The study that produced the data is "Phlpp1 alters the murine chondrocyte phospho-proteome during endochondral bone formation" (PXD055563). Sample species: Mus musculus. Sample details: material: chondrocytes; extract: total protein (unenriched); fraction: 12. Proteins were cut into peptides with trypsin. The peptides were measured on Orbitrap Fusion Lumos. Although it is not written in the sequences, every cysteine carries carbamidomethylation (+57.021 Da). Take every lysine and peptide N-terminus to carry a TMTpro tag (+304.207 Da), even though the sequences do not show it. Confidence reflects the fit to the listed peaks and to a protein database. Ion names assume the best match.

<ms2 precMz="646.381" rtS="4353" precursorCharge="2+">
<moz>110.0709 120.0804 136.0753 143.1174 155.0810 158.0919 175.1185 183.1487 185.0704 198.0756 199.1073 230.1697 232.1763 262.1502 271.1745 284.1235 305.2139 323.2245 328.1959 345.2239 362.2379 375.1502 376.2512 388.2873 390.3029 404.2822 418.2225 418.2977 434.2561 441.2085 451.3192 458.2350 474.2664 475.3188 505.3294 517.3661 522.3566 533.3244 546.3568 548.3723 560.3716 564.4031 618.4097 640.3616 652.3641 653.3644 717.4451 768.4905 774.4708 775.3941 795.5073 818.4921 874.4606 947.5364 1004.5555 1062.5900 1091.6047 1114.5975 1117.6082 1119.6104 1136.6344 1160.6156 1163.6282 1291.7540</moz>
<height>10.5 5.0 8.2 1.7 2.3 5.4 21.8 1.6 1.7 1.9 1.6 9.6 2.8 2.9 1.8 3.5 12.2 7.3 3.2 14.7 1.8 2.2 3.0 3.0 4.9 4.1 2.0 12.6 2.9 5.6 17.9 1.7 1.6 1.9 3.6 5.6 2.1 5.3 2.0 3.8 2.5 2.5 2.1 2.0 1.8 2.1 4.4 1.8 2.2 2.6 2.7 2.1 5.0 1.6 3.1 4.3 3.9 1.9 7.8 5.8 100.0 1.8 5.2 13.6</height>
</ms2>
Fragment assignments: 175.12 = y1, 345.22 = y3, 1291.75 = precursor, 418.30 = b1, 305.21 = whole tag, 517.37 = b2, 158.09 = y1-NH3, 874.46 = y8, 390.30 = a1, 717.45 = b4, 328.20 = y3-NH3, 1004.56 = b7, 775.39 = y7, 618.41 = a3, 818.49 = b5, 271.17 = y2-NH3, 474.27 = y4, 947.54 = b6
Suggested sequence: LVEATEGLR 99%
Calculated monoisotopic mass: 1290.7468 Da; Matched intensity: 30%; Source protein: Laminin subunit beta-2 (Lamb2, Q61292); Organism: Mus musculus; Stretches of unproven order: E3-A4